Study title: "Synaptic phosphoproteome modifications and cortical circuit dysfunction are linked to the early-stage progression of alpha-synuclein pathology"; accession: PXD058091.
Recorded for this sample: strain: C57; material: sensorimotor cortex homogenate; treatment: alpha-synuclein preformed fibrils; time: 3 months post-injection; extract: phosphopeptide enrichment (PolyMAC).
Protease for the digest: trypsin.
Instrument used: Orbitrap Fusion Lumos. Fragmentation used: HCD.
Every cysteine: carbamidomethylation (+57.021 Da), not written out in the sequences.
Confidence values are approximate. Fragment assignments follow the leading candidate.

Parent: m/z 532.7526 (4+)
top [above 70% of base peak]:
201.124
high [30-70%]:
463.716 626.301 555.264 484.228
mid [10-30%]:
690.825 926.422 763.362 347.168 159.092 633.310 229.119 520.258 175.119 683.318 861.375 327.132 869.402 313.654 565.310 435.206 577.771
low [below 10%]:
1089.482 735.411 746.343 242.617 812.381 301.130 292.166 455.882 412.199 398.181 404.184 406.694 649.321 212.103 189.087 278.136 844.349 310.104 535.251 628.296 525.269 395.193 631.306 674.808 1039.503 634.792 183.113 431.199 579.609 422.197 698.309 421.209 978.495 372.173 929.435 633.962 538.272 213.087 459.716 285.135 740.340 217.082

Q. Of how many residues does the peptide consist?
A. 19 residues.

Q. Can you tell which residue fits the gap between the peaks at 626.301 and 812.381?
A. Subtraction gives 186.080, which matches the residue mass of tryptophan (W) (186.079).

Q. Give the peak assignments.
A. [(175.12, "y1 +R"), (347.17, "y3 +GD"), (484.23, "y4 +H"), (242.62, "y4^2+"), (555.26, "y5 +A"), (278.14, "y5^2+"), (626.30, "y6 +A"), (313.65, "y6^2+"), (812.38, "y7 +W"), (406.69, "y7^2+"), (869.40, "y8 +G"), (435.21, "y8^2+"), (926.42, "y9 +G"), (463.72, "y9^2+"), (1039.50, "y10 +L"), (520.26, "y10^2+"), (577.77, "y11^2+ +D"), (634.79, "y12^2+ +N"), (683.32, "y13^2+ +P"), (455.88, "y13^3+"), (740.34, "y14^2+ +N"), (579.61, "y16^3+ +KE"), (633.96, "y17^3+ +Y"), (229.12, "b2 +DL"), (649.32, "b5 +YKE"), (763.36, "b6 +N"), (1089.48, "b9 +PND"), (398.18, "y7-NH3^2+"), (674.81, "y13-NH3^2+"), (631.31, "b5-H2O"), (746.34, "b6-NH3"), (422.20, "b7-NH3^2+"), (201.12, "a2"), (212.10, "int NP"), (292.17, "int YK"), (301.13, "int GGW"), (327.13, "int PND"), (421.21, "int YKE"), (535.25, "int YKEN"), (159.09, "imm. W")]

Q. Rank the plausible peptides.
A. DLYKENPNDLGGWAAHGDR [0.99]

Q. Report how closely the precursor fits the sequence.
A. Error +2.0 ppm vs. calculated m/z 532.7515.

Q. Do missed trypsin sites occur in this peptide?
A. Total missed: 1 (after K4).